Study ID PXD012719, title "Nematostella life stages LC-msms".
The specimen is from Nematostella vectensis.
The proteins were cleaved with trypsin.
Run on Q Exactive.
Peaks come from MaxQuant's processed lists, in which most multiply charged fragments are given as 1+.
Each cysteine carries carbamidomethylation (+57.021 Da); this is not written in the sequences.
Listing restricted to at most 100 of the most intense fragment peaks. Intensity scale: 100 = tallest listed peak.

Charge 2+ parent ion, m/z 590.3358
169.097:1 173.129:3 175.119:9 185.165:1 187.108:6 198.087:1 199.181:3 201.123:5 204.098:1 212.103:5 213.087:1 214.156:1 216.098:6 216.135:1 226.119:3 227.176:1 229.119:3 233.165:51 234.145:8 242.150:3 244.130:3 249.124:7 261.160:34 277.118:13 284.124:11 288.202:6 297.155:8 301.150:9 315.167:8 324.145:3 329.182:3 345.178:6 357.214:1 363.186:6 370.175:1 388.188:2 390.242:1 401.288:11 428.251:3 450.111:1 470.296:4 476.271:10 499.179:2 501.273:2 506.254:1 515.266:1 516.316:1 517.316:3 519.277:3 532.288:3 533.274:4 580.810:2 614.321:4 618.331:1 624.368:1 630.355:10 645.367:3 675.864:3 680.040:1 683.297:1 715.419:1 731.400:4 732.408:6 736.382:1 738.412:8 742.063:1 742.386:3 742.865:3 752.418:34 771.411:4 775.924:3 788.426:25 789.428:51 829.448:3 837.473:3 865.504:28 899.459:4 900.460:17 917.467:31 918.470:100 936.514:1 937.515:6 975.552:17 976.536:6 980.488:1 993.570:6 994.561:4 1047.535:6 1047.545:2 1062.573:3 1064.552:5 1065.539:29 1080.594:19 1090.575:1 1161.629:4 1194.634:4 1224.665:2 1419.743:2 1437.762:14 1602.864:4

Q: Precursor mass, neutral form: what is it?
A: From (m/z − 1.00728) × 2 we get 1178.657 Da.

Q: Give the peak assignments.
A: y2 at 234.145, y3 at 363.186, y4 at 476.271, y6 at 752.418, y7 at 865.504, y8 at 993.570, y9 at 1080.594, b2 at 187.108, b3 at 315.167, b4 at 428.251, y2-H2O at 216.135, y3-H2O at 345.178, y8-H2O at 975.552, y8-NH3 at 976.536, y9-NH3++ at 532.288, b2-H2O at 169.097, b3-H2O at 297.155, internal SQL at 329.182

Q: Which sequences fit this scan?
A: VSQLYLLESK
Confidence in the match: near certain, 99%

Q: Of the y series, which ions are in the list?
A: y2, y3, y4, y6, y7, y8 and y9.